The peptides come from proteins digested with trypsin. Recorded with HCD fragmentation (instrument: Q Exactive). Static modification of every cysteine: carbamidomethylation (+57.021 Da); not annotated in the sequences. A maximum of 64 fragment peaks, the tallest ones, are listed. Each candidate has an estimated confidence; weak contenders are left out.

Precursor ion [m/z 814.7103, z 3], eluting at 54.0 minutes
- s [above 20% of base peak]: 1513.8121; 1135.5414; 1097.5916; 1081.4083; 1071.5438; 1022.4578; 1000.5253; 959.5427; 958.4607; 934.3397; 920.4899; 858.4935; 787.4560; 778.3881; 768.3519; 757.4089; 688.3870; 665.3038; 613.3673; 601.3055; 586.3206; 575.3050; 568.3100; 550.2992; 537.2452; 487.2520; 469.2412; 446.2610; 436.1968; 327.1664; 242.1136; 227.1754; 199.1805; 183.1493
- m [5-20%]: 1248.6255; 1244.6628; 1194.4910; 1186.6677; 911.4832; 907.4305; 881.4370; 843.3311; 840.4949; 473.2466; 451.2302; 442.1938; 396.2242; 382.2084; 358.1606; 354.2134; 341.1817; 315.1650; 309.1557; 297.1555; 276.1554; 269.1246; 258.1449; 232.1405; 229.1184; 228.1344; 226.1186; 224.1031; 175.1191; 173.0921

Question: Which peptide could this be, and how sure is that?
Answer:
* QLCDEAGCFLILDEIQTGM[+15.9949]GR (0.99)

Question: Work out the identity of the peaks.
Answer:
y1	175.1191
y2	232.1405
y4	436.1968
y5	537.2452
y5(2+)	269.1246
y6	665.3038
y7	778.3881
y8	907.4305
y9	1022.4578
y10	1135.5414
y11	1248.6255
b8	934.3397
b9	1081.4083
b10	1194.4910
y5-CH4SO	473.2466
y6-CH4SO	601.3055
y9-CH4SO	958.4607
y10-CH4SO	1071.5438
int. LDE	358.1606

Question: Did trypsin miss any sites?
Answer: None present.